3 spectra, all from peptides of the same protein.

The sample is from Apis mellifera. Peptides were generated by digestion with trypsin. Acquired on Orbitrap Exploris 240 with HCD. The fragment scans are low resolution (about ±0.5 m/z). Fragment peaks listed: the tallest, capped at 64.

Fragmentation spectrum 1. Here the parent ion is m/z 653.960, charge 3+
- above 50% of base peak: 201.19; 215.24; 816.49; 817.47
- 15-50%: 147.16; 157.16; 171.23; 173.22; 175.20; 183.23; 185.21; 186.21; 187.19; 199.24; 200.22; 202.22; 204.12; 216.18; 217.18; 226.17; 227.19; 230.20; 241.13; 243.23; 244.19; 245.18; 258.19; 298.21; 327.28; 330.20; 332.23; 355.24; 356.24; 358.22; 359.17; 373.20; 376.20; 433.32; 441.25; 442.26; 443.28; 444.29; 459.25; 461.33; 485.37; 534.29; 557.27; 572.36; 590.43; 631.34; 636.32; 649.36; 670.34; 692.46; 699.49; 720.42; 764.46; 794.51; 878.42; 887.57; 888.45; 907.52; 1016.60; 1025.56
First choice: IEDVDENEEAPEEEGKK
ID confidence: almost certain, 99%
Not ruled out: none in contention
Peak identities: {"y1+": 147.16, "a2+": 215.24, "b2+": 243.23, "a3+": 330.20, "y3+": 332.23, "b3+": 358.22, "y8++ or y4-NH3+": 444.29, "y4+": 461.33, "b5+": 572.36, "y5+": 590.43, "y7+": 816.49, "y7+ M+1": 817.47, "y8+": 887.57, "y8+ M+1": 888.45, "b16++": 907.52, "y9+": 1016.60}

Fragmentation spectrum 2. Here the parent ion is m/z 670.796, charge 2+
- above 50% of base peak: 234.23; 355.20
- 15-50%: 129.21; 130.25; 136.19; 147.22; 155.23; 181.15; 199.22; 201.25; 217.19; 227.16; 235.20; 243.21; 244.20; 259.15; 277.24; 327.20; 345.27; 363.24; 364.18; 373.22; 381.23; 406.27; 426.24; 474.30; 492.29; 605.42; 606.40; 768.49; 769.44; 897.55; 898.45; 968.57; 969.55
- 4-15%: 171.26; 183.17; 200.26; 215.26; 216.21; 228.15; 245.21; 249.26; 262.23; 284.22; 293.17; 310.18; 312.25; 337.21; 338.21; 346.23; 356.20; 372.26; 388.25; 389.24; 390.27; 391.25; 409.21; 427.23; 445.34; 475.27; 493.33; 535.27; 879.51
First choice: EDQAEYLEESK
ID confidence: almost certain, 99%
Not ruled out: none in contention
Peak identities: {"y1-H2O+": 129.21, "immonium Y": 136.19, "y1+": 147.22, "y2-H2O+": 216.21, "a2+ or y2-NH3+": 217.19, "b2-H2O+": 227.16, "y2+": 234.23, "b2+": 245.21, "a3+": 345.27, "b3-H2O+": 355.20, "y3+": 363.24, "b3+": 373.22, "b4-H2O+": 426.24, "y4-H2O+": 474.30, "y4+": 492.29, "y4+ M+1": 493.33, "y5+": 605.42, "y6+": 768.49, "y6+ M+1": 769.44, "y7-H2O+": 879.51, "y7+": 897.55, "y7+ M+1": 898.45, "y8+": 968.57, "y8+ M+1": 969.55}

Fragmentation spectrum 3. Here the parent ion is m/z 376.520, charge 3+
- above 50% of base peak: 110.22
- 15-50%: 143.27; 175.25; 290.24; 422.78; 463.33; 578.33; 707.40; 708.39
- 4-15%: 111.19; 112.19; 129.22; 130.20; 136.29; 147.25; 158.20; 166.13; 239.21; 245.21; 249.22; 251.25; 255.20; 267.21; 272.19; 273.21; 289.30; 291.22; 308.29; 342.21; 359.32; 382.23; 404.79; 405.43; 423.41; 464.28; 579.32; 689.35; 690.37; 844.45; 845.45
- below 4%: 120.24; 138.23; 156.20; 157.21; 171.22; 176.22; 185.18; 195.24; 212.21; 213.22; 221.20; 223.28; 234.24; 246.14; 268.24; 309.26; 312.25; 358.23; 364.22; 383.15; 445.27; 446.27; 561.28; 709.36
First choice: LGIHEDSSNR
ID confidence: almost certain, 99%
Not ruled out: none in contention
Peak identities: {"immonium H": 110.22, "a2+": 143.27, "y1-H2O+": 157.21, "y1-NH3+": 158.20, "b2+": 171.22, "y1+": 175.25, "y2-NH3+": 272.19, "y2+": 289.30, "y3-H2O+": 358.23, "y7++": 422.78, "y4-H2O+": 445.27, "y4-NH3+": 446.27, "y4+": 463.33, "y4+ M+1": 464.28, "y5+": 578.33, "y5+ M+1": 579.32, "y6-H2O+": 689.35, "y6+": 707.40, "y6+ M+1": 708.39, "y7+": 844.45, "y7+ M+1": 845.45}

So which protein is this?
Heat shock protein 83 (LOC411700, A0A7M7GZK8).

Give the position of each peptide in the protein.
EDQAEYLEESK (187-197), IEDVDENEEAPEEEGKK (246-262), LGIHEDSSNR (435-444).

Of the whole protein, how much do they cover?
Coverage by residue: 38 of 718 (5%).